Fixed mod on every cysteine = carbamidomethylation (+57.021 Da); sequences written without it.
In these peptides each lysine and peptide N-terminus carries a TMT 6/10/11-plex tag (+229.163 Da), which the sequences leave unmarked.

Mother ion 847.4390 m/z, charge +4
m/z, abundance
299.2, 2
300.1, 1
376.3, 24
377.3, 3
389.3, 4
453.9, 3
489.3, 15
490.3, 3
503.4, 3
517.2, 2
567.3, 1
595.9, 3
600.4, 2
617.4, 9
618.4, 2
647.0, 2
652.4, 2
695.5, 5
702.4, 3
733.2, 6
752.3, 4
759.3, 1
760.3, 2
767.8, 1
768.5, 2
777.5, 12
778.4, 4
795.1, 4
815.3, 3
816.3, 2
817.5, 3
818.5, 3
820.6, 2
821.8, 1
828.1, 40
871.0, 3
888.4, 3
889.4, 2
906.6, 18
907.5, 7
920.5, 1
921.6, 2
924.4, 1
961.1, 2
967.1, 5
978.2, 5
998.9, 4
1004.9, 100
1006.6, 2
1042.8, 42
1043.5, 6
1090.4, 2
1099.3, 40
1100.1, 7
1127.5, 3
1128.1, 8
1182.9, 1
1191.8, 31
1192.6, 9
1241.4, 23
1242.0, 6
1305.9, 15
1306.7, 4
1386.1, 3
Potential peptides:
  ETLEFADQENQVAHLELGQVECQLK (very high, 99%)
Molecular formula: C141[13C]8H238N36[15N]2O49S
Calculated mass: 3385.7230 Da
Explained intensity: 52%
Bond coverage: 12 of 24
Measured neutral mass: 3385.727 Da
Fragment matches: y(1) (376.3); y(1) iso1 (377.3); y(4)^2+ (389.3); y(5)^2+ (453.9); y(2) (489.3); y(2) iso1 (490.3); y(6)^2+ (503.4); y(8)^2+ (595.9); y(3)-NH3 (600.4); y(3) (617.4); y(3) iso1 (618.4); y(9)^2+ (652.4); b(4) (702.4); y(4) (777.5); y(4) iso1 (778.4); y(5)-H2O (888.4); y(5) (906.6); y(5) iso1 (907.5); b(6) (920.5); b(14)^2+ (921.6); b(15)^2+ (978.2); b(16)^2+ (1042.8); b(17)^2+ (1099.3); b(19)^2+ (1191.8); b(20)^2+ (1241.4); b(21)^2+ (1305.9)

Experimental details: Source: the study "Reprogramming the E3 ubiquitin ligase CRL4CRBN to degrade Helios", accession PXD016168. Material from Homo sapiens was analysed. The sample: run type: fraction series; strain: Jurkat; material: cells; health: T-cell acute lymphoblastic leukemia cell line; time: 4 hours; tmt channels: vehicle (DMSO) x3, ALV1 1 µM, ALV2 1 µM; fraction: 5. Protein digestion was performed with trypsin. MS/MS on Orbitrap Fusion Lumos, fragmentation by CID. MS2 resolution: low (0.5 m/z tolerance).